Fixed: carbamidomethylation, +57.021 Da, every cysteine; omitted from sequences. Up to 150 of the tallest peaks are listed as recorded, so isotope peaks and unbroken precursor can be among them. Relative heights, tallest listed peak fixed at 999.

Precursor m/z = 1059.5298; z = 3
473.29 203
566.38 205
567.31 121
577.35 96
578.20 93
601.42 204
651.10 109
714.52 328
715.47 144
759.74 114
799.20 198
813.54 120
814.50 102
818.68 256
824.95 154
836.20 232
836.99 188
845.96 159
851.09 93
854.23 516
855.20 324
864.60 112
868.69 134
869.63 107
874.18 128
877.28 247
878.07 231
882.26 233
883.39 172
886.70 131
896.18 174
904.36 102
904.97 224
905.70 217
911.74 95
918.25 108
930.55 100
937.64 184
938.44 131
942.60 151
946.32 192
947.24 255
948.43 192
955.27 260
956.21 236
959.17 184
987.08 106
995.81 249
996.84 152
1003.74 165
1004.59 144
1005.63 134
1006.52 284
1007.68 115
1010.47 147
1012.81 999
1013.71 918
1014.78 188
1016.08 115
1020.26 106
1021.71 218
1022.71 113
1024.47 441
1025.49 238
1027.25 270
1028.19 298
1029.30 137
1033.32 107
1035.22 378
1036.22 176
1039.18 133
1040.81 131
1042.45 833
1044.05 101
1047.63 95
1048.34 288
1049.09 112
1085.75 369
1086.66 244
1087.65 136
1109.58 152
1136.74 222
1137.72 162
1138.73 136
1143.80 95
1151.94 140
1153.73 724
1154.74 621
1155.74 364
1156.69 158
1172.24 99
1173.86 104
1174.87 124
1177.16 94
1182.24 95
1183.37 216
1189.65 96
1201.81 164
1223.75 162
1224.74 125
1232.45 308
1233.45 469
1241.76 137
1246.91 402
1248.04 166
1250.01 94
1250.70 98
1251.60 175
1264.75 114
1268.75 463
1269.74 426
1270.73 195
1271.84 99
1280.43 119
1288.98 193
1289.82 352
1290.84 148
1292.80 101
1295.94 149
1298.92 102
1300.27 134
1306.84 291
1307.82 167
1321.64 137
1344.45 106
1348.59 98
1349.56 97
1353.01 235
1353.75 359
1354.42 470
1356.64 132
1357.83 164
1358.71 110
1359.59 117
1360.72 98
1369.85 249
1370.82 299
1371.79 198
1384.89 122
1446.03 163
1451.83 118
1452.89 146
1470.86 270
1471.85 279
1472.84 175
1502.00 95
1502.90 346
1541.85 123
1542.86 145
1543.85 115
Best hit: AAGRPIPGDVAMNAEGQATTDPNEVLQGGAIR, probable
Chemical formula: C132H218N42O47S
Monoisotopic mass: 3175.5680 Da
Intensity explained: 25%
Bond coverage: 14 of 31
Protein: cysteine-S-conjugate beta-lyase (CHLRE_16g669550v5, A0A2K3CUB3)
Protein positions: 95-126
Order taken from the database: A1-I6, P7-N13, E15-Q17, P22-N23, G28-I31
Fragment assignments: 473.29 is y_5, 566.38 is b_6, 601.42 is y_6, 714.52 is y_7, 715.47 is y_7 M+1, 813.54 is y_8, 818.68 is b_17²⁺, 854.23 is b_18²⁺, 942.60 is y_9, 955.27 is b_20²⁺ or y_19-H2O²⁺, 1012.81 is b_21²⁺, 1153.73 is y_11, 1154.74 is y_11 M+1, 1232.45 is b_25²⁺, 1250.70 is b_13, 1268.75 is y_12, 1269.74 is y_12 M+1, 1288.98 is b_26²⁺, 1321.64 is b_14, 1353.01 is b_27²⁺, 1369.85 is y_13, 1470.86 is y_14, 1471.85 is y_14 M+1, 1502.00 is b_31²⁺, 1541.85 is y_15, 1542.86 is y_15 M+1

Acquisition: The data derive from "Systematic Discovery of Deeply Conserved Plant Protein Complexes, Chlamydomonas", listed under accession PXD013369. Sample origin: Chlamydomonas reinhardtii. Experimental condition: run type: fraction series; strain: UTEX 2337 (cell wall-less); material: whole cells; extract: nuclear extract (CelLytic PN kit); method: size exclusion fractionation (BioSep-SEC-s4000), Orbitrap Fusion; fraction: 27. For digestion, trypsin was used. Low-resolution MS/MS; allow 0.5 m/z on fragment masses.